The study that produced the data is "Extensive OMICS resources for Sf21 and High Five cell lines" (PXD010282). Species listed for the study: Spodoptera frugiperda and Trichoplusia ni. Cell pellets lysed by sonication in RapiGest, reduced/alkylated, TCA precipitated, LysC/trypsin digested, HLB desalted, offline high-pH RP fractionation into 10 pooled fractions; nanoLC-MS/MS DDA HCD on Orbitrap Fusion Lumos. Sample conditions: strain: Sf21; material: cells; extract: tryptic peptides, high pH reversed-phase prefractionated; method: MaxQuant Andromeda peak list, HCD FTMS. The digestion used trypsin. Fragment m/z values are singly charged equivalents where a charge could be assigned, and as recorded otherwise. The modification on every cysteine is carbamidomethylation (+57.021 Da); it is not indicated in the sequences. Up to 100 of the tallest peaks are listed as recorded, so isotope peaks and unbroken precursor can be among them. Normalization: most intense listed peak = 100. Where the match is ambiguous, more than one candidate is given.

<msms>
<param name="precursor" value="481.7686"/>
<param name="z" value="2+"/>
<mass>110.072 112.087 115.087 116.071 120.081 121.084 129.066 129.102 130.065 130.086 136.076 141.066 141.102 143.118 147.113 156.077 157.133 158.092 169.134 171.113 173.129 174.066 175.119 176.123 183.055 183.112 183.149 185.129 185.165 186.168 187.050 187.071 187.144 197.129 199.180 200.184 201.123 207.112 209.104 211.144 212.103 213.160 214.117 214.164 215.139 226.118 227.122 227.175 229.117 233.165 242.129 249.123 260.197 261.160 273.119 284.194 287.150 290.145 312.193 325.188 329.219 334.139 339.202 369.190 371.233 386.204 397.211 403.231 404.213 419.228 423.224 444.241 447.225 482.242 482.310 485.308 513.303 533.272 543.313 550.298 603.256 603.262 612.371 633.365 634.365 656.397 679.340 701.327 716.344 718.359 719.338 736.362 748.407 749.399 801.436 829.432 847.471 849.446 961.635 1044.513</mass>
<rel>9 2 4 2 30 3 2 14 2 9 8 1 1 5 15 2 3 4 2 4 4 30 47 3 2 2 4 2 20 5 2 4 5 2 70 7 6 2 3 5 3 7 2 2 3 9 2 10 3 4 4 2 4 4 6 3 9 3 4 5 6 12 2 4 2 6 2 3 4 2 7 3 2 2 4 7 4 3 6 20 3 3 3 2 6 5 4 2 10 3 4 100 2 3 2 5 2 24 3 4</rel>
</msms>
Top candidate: IIGEFLDR [99%]
Chemical formula: C44H71N11O13; Theoretical neutral mass: 961.5233 Da; Precursor error: -0.7 ppm; Intensity explained: 55%; Bonds covered: 7 of 7; Neutral mass: 961.523 Da; Order not fixed by the main ion series: none
Peak assignments: 112.087 (imm R-NH3) | 120.081 (imm F) | 121.084 (imm F iso1) | 143.118 (int. IG-CO) | 158.092 (y1-NH3+) | 171.113 (int. IG) | 175.119 (y1+) | 176.123 (y1+ iso1) | 187.071 (int. GE) | 199.180 (a2+) | 200.184 (a2+ iso1) | 201.123 (int. LD-CO) | 227.175 (b2+) | 229.117 (int. LD) | 233.165 (int. FL-CO) | 261.160 (int. FL) | 273.119 (y2-NH3+) | 284.194 (b3+) | 290.145 (y2+) | 334.139 (int. GEF) | 386.204 (y3-NH3+) | 403.231 (y3+) | 447.225 (int. IGEF) | 533.272 (y4-NH3+) | 550.298 (y4+) | 679.340 (y5+) | 719.338 (y6-NH3+) | 736.362 (y6+) | 849.446 (y7+)